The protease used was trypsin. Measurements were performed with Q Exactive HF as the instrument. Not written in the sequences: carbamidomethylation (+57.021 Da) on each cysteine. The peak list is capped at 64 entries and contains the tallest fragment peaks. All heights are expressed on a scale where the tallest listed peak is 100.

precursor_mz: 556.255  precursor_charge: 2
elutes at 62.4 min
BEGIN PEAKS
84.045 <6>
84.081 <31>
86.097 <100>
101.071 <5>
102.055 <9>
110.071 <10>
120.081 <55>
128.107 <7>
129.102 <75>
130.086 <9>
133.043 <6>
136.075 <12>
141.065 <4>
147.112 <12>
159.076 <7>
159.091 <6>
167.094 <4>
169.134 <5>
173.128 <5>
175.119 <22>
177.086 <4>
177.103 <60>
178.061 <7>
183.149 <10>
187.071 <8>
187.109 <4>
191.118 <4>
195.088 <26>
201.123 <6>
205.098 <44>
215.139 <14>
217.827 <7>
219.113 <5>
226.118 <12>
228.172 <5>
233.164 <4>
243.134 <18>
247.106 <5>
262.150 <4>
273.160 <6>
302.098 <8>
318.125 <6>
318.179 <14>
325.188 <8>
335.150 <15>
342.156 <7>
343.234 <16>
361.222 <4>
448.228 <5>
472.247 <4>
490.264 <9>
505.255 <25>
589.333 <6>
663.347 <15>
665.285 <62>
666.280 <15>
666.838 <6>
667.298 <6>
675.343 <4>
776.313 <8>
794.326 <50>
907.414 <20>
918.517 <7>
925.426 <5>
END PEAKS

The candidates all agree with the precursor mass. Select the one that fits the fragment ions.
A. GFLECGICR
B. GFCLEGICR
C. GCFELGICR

Choose A, GFLECGICR. Looking at matched b and y ions, we get 9 for A, 6 for B and 4 for C.

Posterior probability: 0.99
Fragment annotation: 86.097 (imm L/I), 665.285 (y5), 177.103 (a2), 120.081 (imm F), 794.326 (y6), 205.098 (b2), 505.255 (y4), 175.119 (y1), 907.414 (y7), 243.134 (LE internal), 335.150 (y2), 215.139 (LE-28 internal), 318.179 (b3), 102.055 (imm E), 776.313 (y6-18), 133.043 (imm C(cam)), 84.045 (imm E-18), 318.125 (y2-17), 448.228 (y3)